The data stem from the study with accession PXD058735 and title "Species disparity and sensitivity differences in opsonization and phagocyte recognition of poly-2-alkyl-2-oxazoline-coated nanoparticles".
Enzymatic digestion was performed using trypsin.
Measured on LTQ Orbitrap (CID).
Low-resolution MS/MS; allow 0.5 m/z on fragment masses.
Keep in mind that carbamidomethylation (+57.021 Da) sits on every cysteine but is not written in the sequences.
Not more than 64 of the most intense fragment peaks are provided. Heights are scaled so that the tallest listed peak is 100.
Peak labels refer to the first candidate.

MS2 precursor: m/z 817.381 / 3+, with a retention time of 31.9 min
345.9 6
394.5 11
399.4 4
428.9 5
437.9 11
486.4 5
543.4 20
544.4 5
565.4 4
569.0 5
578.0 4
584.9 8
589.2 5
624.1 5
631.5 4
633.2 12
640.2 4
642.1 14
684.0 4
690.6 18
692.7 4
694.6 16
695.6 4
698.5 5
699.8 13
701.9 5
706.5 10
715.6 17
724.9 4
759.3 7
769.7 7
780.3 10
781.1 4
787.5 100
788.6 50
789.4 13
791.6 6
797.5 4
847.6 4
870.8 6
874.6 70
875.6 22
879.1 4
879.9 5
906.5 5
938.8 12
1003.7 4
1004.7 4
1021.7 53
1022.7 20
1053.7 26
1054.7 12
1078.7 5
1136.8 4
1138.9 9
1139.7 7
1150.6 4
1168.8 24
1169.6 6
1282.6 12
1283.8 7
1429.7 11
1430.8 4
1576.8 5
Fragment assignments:
| m/z | ion |
|---|---|
| 787.5 | y7 |
| 874.6 | y8 |
| 1021.7 | y9 |
| 788.6 | y7 13C |
| 1053.7 | b8 |
| 1168.8 | y10 |
| 875.6 | y8 13C |
| 1022.7 | y9 13C |
| 543.4 | y5 |
| 690.6 | y6 |
| 715.6 | b11^2 |
| 694.6 | b5 |
| 642.1 | b10^2 |
| 699.8 | y12^2 |
| 1054.7 | b8 13C |
| 1282.6 | b10 |
| 633.2 | b10-H2O^2 |
| 938.8 | b7 |
| 1429.7 | b11 |
| 394.5 | y7^2 |
| 437.9 | y8^2 |
| 706.5 | b11-H2O^2 |
| 780.3 | b12-H2O^2 |
| 1138.9 | b19^2 |
| 584.9 | y10^2 |
| 1169.6 | y10 13C |
| 791.6 | b6 |
| 345.9 | y6^2 |
| 486.4 | y4 |
| 544.4 | y5 13C |
| 1576.8 | b12 |
| 1078.7 | y18^2 |
| 578.0 | b9^2 |
| 695.6 | b5 13C |
| 1004.7 | y9-NH3 |
| 1003.7 | y9-H2O |
| 399.4 | y3 |
| 1136.8 | b9-H2O |
| 565.4 | b4 |
| 1430.8 | b11 13C |
| 879.1 | y15^2 |
Leading candidate: FFNREPFDTQFFSPFGSSHR (firm, 99%)
Calculated mass: 2449.1240 Da | Matched intensity: 84% | Backbone bonds with an ion: 16 of 19 | Stretches of unproven order: N3-R4, S18-H19